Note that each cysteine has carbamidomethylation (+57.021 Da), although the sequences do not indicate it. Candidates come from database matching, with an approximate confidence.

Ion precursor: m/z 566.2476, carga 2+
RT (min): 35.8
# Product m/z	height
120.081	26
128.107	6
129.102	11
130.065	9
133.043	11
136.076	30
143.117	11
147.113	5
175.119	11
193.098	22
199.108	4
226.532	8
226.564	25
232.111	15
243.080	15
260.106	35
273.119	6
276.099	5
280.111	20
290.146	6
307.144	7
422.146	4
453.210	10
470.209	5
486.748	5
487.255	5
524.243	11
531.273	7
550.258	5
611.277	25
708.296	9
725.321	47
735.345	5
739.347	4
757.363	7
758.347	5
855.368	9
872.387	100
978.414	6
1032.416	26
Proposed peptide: VCFNSAYRD (prob. 99%)
Modifications: only the fixed ones
Precursor mass error: -0.7 ppm
Backbone bonds with an ion: 7 of 8
Protein's organism: Fervidobacterium changbaicum
Annotated peaks: 872.387 = y7; 725.321 = y6; 260.106 = b2; 136.076 = immonium Y; 120.081 = immonium F; 1032.416 = y8; 611.277 = y5; 232.111 = a2; 524.243 = y4; 133.043 = immonium C(cam); 453.210 = y3; 708.296 = y6-NH3; 855.368 = y7-NH3; 290.146 = y2; 273.119 = y2-NH3; 422.146 = int CFN

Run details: The biological source of the sample is Fervidobacterium changbaicum. Recorded for this sample: strain: CBS-1; genome: CP026721. The digestion used trypsin. What were the spectra measured on? Orbitrap Exploris 480.